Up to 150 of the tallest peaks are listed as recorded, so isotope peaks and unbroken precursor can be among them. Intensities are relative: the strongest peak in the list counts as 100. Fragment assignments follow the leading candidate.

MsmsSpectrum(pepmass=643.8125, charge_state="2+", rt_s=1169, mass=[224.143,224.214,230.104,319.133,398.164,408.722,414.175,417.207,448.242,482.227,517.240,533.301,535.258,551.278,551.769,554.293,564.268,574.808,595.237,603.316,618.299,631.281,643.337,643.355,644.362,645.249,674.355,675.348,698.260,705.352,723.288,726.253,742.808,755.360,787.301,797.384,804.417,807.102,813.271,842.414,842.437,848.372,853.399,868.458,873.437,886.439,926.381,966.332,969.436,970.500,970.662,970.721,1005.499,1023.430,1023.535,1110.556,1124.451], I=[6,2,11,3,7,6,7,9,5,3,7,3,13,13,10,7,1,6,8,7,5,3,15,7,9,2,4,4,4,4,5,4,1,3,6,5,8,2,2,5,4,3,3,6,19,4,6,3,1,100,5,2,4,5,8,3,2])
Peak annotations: 603.316 (y5); 674.355 (y6 +A); 408.722 (y8++ +AA); 873.437 (y9 +G); 970.500 (y10 +P); 551.278 (y11++ +M); 414.175 (b4); 755.360 (b9)
Interpretation: NAMPGAAAAVEER, high, 99%
PTMs: none
Formula: C52H87N17O19S
Monoisotopic mass: 1285.6085 Da
Precursor mass error: +1.5 ppm
Matched intensity: 39%
Backbone bonds with an ion: 7 of 12
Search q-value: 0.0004
Precursor neutral mass: 1285.610 Da

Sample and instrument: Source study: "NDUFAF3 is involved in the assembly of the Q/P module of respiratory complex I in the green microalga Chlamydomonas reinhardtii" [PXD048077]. Sample: Chlamydomonas reinhardtii. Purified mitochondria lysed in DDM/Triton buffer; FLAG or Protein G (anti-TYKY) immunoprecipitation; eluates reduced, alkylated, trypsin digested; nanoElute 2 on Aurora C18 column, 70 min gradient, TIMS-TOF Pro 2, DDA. Sample details: material: purified mitochondria; extract: immunoprecipitation eluate. Digest: trypsin. Source instrument: Q Exactive.